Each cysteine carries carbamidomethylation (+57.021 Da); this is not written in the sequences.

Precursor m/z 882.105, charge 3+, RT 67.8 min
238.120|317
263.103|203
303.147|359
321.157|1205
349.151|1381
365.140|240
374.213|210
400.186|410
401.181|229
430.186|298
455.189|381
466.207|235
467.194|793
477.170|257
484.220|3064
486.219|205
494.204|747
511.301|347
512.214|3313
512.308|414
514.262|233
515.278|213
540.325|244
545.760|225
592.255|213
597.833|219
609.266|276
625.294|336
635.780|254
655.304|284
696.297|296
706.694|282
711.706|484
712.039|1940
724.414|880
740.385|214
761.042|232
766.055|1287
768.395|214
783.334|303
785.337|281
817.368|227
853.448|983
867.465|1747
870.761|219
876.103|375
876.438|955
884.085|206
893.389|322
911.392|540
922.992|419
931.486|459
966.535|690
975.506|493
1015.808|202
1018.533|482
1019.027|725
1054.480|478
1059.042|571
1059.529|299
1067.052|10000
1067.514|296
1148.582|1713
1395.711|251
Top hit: GSGFYPSSQPQLSNDLLENVQVHK
Conf.: secure, 99%
Calculated mass: 2643.2929 Da
Bonds covered: 12 of 23
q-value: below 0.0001
Observed mass: 2643.293 Da
Stretches of unproven order: G1-F4, P10-L12, S13-N14, D15-L16, N19-V20, Q21-K24
Fragment annotation:
  321.157 a4
  349.151 b4
  400.186 int PSSQ
  484.220 a5
  494.204 b5-H2O
  511.301 y4
  512.214 b5
  597.833 y10++
  609.266 b6
  625.294 int PSSQPQ
  655.304 int PQLSND
  696.297 b7
  724.414 y6
  783.334 b8
  853.448 y7
  867.465 y15++
  876.103 p-H2O+++
  876.438 p-NH3+++
  893.389 b9-H2O
  911.392 b9
  922.992 y16-NH3++
  931.486 y16++
  966.535 y8
  1018.533 y18++
  1019.027 y18++ iso1
  1067.052 y19++
  1148.582 y20++
  1395.711 y12

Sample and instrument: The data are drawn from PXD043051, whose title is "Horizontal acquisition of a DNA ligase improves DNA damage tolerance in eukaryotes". Source species: Adineta vaga. Experimental condition: material: whole animal soluble protein extract. Cleavage enzyme: trypsin. Data were collected on timsTOF Pro.